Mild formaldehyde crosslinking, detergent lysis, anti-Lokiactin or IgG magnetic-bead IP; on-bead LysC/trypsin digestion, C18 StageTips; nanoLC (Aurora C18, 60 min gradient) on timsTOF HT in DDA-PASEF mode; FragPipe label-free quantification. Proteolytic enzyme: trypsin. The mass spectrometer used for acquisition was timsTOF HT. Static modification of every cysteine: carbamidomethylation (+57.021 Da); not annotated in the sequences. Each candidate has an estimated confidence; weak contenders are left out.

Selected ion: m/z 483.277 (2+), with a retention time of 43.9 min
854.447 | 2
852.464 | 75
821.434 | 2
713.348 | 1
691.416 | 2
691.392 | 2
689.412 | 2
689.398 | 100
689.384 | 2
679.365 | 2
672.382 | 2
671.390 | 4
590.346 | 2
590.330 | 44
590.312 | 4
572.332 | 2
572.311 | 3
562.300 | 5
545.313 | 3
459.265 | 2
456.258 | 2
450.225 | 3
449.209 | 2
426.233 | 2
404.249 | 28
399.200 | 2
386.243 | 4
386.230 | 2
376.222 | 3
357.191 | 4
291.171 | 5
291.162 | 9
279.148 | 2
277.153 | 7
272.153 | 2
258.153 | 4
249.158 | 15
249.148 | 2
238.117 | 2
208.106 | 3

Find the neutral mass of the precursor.
The neutral mass is 964.539 Da, from (m/z − 1.00728) × 2.

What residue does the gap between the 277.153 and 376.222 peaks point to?
The residue matching the gap of 99.069 is valine (V), residue mass 99.068.

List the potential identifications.
#1 IYVWLGSK 99%

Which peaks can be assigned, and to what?
y6 689.398
y7 852.464
y5 590.330
y4 404.249
a2 249.158
y3 291.162
b2 277.153
b4 562.300
y6-H2O 671.390
internal-WLG 357.191
y4-H2O 386.243
b3 376.222
y5-H2O 572.311
y6-NH3 672.382
internal-VWLG 456.258

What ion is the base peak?
m/z 689.398 = y6; the last 6 residues (VWLGSK), charge 1+.

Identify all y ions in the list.
y3, y4, y5, y6 and y7.

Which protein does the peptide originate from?
Gelsolin-like domain-containing protein (NEF87_004102, A0ABY6HY72), residues 37 to 44.